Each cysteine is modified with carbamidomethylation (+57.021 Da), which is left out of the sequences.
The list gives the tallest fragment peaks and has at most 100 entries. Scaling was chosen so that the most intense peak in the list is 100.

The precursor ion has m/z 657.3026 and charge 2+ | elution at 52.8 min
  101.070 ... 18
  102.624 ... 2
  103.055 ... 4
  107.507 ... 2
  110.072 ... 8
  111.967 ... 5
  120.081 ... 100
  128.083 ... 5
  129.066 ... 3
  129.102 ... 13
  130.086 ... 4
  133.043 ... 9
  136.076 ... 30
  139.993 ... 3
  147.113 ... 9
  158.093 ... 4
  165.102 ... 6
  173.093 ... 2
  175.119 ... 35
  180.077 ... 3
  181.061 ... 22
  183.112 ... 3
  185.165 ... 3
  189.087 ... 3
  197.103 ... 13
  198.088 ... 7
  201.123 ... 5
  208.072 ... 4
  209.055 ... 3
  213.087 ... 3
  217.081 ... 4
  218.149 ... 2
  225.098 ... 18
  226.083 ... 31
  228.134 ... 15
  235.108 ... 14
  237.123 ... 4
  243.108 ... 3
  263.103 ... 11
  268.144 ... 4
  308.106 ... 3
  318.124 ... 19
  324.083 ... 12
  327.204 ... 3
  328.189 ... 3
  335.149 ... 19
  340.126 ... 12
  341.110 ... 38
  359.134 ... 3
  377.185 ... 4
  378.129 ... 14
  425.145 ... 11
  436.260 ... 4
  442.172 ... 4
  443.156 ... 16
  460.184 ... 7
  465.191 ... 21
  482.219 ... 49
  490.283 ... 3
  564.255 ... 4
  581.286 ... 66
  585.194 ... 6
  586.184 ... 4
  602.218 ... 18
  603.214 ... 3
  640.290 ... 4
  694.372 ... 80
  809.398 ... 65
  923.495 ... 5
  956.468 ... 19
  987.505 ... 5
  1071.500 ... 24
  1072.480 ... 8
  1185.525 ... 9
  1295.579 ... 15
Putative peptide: QNDFDIVFCR, probability 0.99
Precursor mass error: +2.8 ppm
Observed mass: 1312.591 Da
Fragment assignments: 101.07 [a1]; 120.08 [imm. F]; 133.04 [imm. C(cam)]; 158.09 [y1-NH3]; 175.12 [y1]; 225.10 [b2-H2O]; 226.08 [b2-NH3]; 235.11 [internal DF-CO]; 243.11 [b2]; 263.10 [internal DF]; 308.11 [internal FC]; 318.12 [y2-NH3]; 328.19 [internal DIV]; 335.15 [y2]; 340.13 [b3-H2O]; 341.11 [b3-NH3]; 378.13 [internal DFD]; 465.19 [y3-NH3]; 482.22 [y3]; 564.26 [y4-NH3]; 581.29 [y4]; 602.22 [b5-H2O]; 694.37 [y5]; 809.40 [y6]; 956.47 [y7]; 1071.50 [y8]; 1185.53 [y9]

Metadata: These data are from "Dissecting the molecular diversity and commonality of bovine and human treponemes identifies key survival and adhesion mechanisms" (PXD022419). The sample: organism: Treponema pedis; material: cell pellet. The peptides come from proteins digested with trypsin. The peptides were measured on Q Exactive.